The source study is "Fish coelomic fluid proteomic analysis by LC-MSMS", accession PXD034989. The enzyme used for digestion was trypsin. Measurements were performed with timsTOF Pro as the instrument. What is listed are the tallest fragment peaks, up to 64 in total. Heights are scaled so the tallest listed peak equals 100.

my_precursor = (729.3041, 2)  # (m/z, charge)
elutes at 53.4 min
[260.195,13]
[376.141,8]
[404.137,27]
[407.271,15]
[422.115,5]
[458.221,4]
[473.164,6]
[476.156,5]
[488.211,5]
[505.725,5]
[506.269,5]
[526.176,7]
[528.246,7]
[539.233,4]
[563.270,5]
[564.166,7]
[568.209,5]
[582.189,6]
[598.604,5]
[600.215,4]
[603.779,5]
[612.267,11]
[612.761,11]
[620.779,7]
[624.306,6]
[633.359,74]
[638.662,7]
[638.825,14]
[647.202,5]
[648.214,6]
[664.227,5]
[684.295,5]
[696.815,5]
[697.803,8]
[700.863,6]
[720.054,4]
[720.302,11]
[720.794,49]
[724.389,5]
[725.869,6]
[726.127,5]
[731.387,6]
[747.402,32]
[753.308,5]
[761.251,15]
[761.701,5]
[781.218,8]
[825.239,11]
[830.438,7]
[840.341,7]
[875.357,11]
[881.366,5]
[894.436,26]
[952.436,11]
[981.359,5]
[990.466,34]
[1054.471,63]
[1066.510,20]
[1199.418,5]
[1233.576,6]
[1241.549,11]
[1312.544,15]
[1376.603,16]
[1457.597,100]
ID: C(+57.02)GWC(+57.02)M(+15.99)NPEFLK
Certainty: secure
Modifications: carbamidomethylation on C1, carbamidomethylation on C4 and oxidation on M5 | Molecular formula: C63H92N16O18S3 | Bond coverage: 7 of 10 | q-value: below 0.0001 | Residues whose order the peaks leave open: C1-G2, P7-E8, L10-K11
Peak identities:
[260.195,13] (y2)
[376.141,8] (a3)
[404.137,27] (b3)
[407.271,15] (y3)
[422.115,5] (internal C(+57.02)M(+15.99)N)
[458.221,4] (unknown)
[473.164,6] (unknown)
[476.156,5] (unknown)
[488.211,5] (internal NPEF)
[505.725,5] (unknown)
[506.269,5] (unknown)
[526.176,7] (unknown)
[528.246,7] (unknown)
[539.233,4] (unknown)
[563.270,5] (unknown)
[564.166,7] (b4)
[568.209,5] (unknown)
[582.189,6] (unknown)
[598.604,5] (unknown)
[600.215,4] (unknown)
[603.779,5] (unknown)
[612.267,11] (y9-NH3++)
[612.761,11] (unknown)
[620.779,7] (y9++)
[624.306,6] (unknown)
[633.359,74] (y5)
[638.662,7] (unknown)
[638.825,14] (unknown)
[647.202,5] (b5-CH4SO)
[648.214,6] (unknown)
[664.227,5] (unknown)
[684.295,5] (unknown)
[696.815,5] (unknown)
[697.803,8] (unknown)
[700.863,6] (unknown)
[720.054,4] (unknown)
[720.302,11] (precursor-H2O++)
[720.794,49] (precursor-NH3++)
[724.389,5] (unknown)
[725.869,6] (unknown)
[726.127,5] (unknown)
[731.387,6] (unknown)
[747.402,32] (y6)
[753.308,5] (unknown)
[761.251,15] (b6-CH4SO)
[761.701,5] (unknown)
[781.218,8] (unknown)
[825.239,11] (b6)
[830.438,7] (y7-CH4SO)
[840.341,7] (unknown)
[875.357,11] (unknown)
[881.366,5] (unknown)
[894.436,26] (y7)
[952.436,11] (unknown)
[981.359,5] (unknown)
[990.466,34] (y8-CH4SO)
[1054.471,63] (y8)
[1066.510,20] (unknown)
[1199.418,5] (unknown)
[1233.576,6] (y10-CH4SO)
[1241.549,11] (unknown)
[1312.544,15] (unknown)
[1376.603,16] (unknown)
[1457.597,100] (precursor)